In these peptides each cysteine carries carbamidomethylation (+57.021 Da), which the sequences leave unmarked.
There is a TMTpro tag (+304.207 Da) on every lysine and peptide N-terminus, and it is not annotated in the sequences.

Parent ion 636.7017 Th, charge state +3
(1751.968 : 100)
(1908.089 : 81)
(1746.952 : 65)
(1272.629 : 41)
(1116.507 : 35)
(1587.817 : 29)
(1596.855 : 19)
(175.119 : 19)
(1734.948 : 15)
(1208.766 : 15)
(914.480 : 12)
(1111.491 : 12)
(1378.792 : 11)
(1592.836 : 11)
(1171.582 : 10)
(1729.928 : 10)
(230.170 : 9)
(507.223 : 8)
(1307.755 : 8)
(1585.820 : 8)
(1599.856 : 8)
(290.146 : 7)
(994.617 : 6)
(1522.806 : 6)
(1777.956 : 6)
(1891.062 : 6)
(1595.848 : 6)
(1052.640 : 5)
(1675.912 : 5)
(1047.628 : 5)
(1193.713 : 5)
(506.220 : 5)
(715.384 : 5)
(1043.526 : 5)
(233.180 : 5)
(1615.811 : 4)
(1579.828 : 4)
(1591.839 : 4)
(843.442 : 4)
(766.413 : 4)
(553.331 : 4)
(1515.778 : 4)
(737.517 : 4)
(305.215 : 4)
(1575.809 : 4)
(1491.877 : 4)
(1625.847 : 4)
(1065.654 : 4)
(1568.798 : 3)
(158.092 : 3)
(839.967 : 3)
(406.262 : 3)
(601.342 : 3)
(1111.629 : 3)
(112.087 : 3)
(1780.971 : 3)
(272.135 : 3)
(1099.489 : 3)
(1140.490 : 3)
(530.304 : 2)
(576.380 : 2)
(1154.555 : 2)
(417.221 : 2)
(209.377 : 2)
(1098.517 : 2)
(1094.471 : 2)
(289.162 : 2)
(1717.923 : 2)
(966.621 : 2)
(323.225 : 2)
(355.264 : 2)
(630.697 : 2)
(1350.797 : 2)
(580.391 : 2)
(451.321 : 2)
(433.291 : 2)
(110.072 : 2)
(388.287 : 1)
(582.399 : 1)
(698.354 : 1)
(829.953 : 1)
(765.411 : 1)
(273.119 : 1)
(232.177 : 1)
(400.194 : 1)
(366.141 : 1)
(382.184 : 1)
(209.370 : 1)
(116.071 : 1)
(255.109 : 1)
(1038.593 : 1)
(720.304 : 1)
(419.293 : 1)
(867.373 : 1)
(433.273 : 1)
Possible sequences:
  KQEAQNALQNR [near certain, 99%]
Chemical formula: C68[13C]14H140N22[15N]4O25
Calculated monoisotopic mass: 1907.0834 Da
Mass error: -0.1 ppm
Share of listed intensity explained: 28%
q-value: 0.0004
From protein: Serrate RNA effector molecule homolog isoform X1 (SRRT, A0A9F2WLH9)
Protein positions: 209-219
Protein's organism: Python bivittatus
Observed mass: 1907.083 Da
Stretches of unproven order: none
Peak annotations:
p 1908.089
y1 175.119
y8 914.480
b7 1378.792
y10 1171.582
b6 1307.755
b3 994.617
b5 1193.713
y6 715.384
y9 1043.526
y7 843.442
b1 737.517
tag ion 305.215
b8 1491.877
b4 1065.654
y1-NH3 158.092
y5 601.342
immonium R-NH3 112.087
y2-NH3 272.135
y4 530.304
y10-NH3 1154.555
y3 417.221
y2 289.162
a3 966.621
p-H2O^3 630.697
a7 1350.797
b2^2 433.291
y6-NH3 698.354
y3-NH3 400.194

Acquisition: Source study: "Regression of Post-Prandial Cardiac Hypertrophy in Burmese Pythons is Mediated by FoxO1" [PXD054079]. Biological source: Python bivittatus. Experimental condition: material: heart ventricle tissue; mixed: pooled feeding timepoints (TMT multiplex). Cleavage enzyme: trypsin. Instrument used: Q Exactive HF-X. These are deconvoluted peaks, so an ion of higher charge, the precursor included, can appear at its 1+ m/z.